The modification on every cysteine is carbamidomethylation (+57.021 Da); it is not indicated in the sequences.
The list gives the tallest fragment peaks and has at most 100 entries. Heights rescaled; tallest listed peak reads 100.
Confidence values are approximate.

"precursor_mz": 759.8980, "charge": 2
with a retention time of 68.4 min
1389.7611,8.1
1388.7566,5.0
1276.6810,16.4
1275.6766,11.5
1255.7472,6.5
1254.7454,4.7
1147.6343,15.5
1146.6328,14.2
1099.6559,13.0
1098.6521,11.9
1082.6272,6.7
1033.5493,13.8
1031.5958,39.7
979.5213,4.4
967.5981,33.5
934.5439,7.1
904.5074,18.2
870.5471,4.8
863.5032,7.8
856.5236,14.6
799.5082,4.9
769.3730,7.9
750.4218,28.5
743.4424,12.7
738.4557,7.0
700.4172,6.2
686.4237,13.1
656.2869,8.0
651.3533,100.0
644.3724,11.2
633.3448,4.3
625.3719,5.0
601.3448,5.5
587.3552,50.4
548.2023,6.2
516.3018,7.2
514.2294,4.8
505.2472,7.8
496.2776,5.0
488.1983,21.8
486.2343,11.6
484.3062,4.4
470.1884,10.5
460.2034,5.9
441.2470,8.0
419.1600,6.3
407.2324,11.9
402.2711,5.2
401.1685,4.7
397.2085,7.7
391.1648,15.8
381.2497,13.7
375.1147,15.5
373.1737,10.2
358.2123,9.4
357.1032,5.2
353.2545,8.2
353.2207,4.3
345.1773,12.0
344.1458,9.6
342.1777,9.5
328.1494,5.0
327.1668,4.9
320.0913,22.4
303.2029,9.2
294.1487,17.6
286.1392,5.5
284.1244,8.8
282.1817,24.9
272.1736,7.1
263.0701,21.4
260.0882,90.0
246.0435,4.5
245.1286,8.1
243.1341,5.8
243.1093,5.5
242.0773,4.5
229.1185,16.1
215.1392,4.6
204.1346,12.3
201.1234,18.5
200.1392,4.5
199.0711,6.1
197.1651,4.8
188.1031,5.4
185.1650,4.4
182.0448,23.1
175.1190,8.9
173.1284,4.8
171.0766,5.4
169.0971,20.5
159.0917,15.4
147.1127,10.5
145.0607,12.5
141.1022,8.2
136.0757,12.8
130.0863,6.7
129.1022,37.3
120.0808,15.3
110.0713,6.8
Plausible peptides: {"SGDLDPAIVPFIM(+15.99)K": "almost certain, 99%"}
Monoisotopic mass: 1517.7800 Da
Share of listed intensity explained: 56%
Cleavages seen: 11 of 13
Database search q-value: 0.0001
Species: Dehalobacter restrictus
Observed mass: 1517.781 Da
Stretches of unproven order: S1-G2, P10-F11
Peak assignments:
651.35: y(5)
260.09: b(3)
587.36: y(5)-CH4SO
1031.60: y(9)
129.10: y(1)-H2O
967.60: y(9)-CH4SO
750.42: y(6)
282.18: internal PAI
488.20: b(5)
294.15: y(2)
1147.63: y(10) isotope
120.08: F immonium
1146.63: y(10)
381.25: internal PAIV
686.42: y(6)-CH4SO
145.06: b(2)
345.18: a(4)
407.23: y(3)
147.11: y(1)
470.19: b(5)-H2O
373.17: b(4)
344.15: internal DLD
358.21: internal PFI
284.12: internal DPA
656.29: b(7)
769.37: b(8)
863.50: y(7)
505.25: internal PFIM(+15.99)
397.21: internal LDPA
516.30: y(9)^2+
934.54: y(8)
130.09: y(1)-NH3
1082.63: y(10)-CH4SO
460.20: a(5)
286.14: internal GDL
625.37: internal PAIVPF
799.51: y(7)-CH4SO
870.55: y(8)-CH4SO
401.17: internal GDLD
242.08: b(3)-H2O
484.31: y(9)-CH4SO^2+
Likely also present: DM(+15.99)GVEILVNQVVGK/2 at m/z 758.91, with y(2) 204.13, b(2) 263.07, y(3) 303.20, b(3) 320.09, y(4) 402.27, b(4) 419.16, b(5) 548.20, y(6) 644.37, y(7) 743.44, y(8) 856.52, y(10) 1098.65, y(12) 1254.75

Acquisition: Sample origin: Dehalobacter restrictus. The digest was prepared with trypsin. Instrument = Orbitrap Exploris 480; fragmentation = HCD.